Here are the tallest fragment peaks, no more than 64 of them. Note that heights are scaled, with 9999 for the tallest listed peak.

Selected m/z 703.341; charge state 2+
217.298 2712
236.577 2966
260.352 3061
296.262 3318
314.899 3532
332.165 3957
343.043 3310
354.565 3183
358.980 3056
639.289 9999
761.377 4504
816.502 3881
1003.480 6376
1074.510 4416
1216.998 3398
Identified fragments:
y9: 761.377
y13: 1003.480
y14: 1074.510
b3: 332.165
Putative peptide: MVTAGGGASGSGAPSAK (confidence 0.60)

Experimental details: The sample is from Thermochaetoides thermophila. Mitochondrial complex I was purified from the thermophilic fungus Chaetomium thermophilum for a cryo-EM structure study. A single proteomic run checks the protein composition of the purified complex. The sample: material: purified mitochondrial complex I. The sample was digested using trypsin. How were the spectra acquired? On Orbitrap Fusion Lumos, using HCD.